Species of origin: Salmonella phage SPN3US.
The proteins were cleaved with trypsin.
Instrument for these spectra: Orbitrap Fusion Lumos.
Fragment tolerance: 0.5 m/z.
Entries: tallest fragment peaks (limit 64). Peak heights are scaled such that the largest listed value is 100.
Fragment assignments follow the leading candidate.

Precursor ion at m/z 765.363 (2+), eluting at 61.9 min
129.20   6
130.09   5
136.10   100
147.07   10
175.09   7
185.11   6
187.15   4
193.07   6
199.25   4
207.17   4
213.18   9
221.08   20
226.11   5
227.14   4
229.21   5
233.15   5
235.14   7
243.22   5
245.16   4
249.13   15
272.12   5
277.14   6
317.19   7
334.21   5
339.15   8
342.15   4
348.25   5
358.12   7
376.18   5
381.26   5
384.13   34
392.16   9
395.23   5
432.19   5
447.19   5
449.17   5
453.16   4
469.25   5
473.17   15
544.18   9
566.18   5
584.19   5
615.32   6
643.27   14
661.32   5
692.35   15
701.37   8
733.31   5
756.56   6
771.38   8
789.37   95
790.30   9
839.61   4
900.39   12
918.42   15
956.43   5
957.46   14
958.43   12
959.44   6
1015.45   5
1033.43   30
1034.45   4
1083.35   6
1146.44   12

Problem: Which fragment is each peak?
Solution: 147.07: y1 +K | 317.19: y3 +AV | 432.19: y4 +D | 692.35: y6 +PY | 789.37: y7 +P | 395.23: y7^2 | 918.42: y8 +E | 1033.43: y9 +D | 1146.44: y10 +L | 221.08: b2 +YG | 384.13: b3 +Y | 229.21: y2-NH3 | 771.38: y7-H2O | 900.39: y8-H2O | 1015.45: y9-H2O | 193.07: a2 | 469.25: a4 | 584.19: a5 | 790.30: y7 13C | 1034.45: y9 13C

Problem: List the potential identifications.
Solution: YGYLDEPPYDAVK
Estimated probability: 0.99

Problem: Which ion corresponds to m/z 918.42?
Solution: The peak at m/z 918.42 is the ion y8, which here means the last 8 residues (EPPYDAVK), charge 1+.

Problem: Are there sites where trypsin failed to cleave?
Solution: None present.

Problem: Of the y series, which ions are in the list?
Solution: y1, y3, y4, y6, y7, y8, y9 and y10.